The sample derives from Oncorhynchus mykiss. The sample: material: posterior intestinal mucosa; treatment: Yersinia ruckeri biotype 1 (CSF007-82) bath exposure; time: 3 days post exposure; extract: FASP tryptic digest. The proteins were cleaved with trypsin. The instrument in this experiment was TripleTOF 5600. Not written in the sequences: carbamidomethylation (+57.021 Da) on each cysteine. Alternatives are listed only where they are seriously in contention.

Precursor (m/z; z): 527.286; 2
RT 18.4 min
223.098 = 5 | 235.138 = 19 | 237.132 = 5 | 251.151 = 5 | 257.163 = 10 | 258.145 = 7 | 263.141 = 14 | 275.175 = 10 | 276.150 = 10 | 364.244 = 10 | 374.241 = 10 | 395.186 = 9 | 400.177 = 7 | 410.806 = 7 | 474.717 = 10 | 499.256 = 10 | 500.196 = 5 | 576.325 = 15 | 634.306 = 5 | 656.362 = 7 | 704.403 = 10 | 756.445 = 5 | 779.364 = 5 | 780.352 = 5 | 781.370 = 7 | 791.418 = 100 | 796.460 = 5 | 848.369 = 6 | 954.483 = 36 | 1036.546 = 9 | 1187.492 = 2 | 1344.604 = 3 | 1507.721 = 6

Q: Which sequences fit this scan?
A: VYSQTTVQK, probability 99%

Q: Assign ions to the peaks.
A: 257.16 is y2-18, 258.15 is y2-17, 263.14 is b2, 275.18 is y2, 374.24 is y3, 576.33 is y5, 704.40 is y6, 791.42 is y7, 954.48 is y8

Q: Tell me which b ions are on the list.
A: b2.

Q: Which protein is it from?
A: EPS8 signaling adaptor L2 (A0A8C7S0X0), residues 844 to 852 (other genes whose proteins hold it: 4).